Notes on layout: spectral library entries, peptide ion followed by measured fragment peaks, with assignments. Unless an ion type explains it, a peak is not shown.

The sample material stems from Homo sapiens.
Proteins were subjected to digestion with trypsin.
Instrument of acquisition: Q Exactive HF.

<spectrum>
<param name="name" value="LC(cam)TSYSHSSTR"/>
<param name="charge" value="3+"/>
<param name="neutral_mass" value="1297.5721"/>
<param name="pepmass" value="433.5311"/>
<Mz>110.072 133.043 136.076 161.092 171.076 175.119 189.087 223.107 225.097 234.090 246.126 251.102 262.086 274.121 285.141 294.148 328.659 337.666 363.200 419.196 450.230 453.705 462.711 513.236 584.737 587.289 593.249 674.322 837.385 924.417</Mz>
<I>34 18 67 22 16 27 16 27 15 30 12 11 22 16 12 38 12 29 19 31 80 18 42 29 13 63 16 100 42 47</I>
<annotation>"imm. H" "imm. C(cam)" "imm. Y" "internal TS-CO" "internal TS-H2O" "y1" "internal TS" "internal SY-CO" "internal SH" "internal C(cam)T-CO" "a2" "internal SY" "internal C(cam)T" "b2" "y5-H2O^2" "y5^2" "y6-H2O^2" "y6^2" "y3" "y7^2" "y4" "y8-H2O^2" "y8^2" "y9^2" "y10-NH3^2" "y5" "y10^2" "y6" "y7" "y8"</annotation>
</spectrum>
Estimated confidence: 99%

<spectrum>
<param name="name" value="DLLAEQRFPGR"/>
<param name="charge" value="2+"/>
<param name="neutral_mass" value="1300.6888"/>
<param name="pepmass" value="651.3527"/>
<Mz>120.081 175.119 185.128 201.123 229.119 312.166 329.194 342.203 380.716 413.241 459.231 476.264 480.757 537.292 593.839 615.335 642.340 642.839 743.391 872.439 943.471 973.502 1056.558</Mz>
<I>6 30 5 38 35 4 24 23 46 6 4 14 4 5 100 11 4 17 16 18 39 3 13</I>
<annotation>"imm. F" "y1" "internal LA" "a2" "b2" "y3-NH3" "y3" "b3" "y6^2" "b4" "y4-NH3" "y4" "y8^2" "y9^2" "y10^2" "y5-NH3" "precursor-H2O^2" "precursor-NH3^2" "y6-NH3" "y7-NH3" "y8-NH3" "b8" "y9-NH3"</annotation>
</spectrum>
Estimated confidence: 99%

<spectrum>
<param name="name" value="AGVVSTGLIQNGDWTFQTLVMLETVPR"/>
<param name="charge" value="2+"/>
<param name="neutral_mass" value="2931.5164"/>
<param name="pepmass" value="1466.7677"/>
<Mz>175.120 228.134 242.150 255.146 272.172 299.209 327.204 359.192 371.240 472.287 554.291 601.333 657.394 667.379 685.395 714.415 798.467 845.455 944.521 1057.601 1158.663 1286.725 1433.787 1534.836 1720.890 1892.952 2006.991 2135.050</Mz>
<I>20 36 7 8 100 8 15 16 18 50 8 51 8 8 25 44 7 100 46 33 29 27 42 36 31 17 20 15</I>
<annotation>"y1" "b3" "internal IQ" "y2-NH3" "y2" "a4" "b4" "internal STGL" "y3" "y4" "b7-H2O" "y5" "a8" "b8-H2O" "b8" "y6" "b9" "y7" "y8" "y9" "y10" "y11" "y12" "y13" "y14" "y16" "y17" "y18"</annotation>
</spectrum>
Estimated confidence: 99%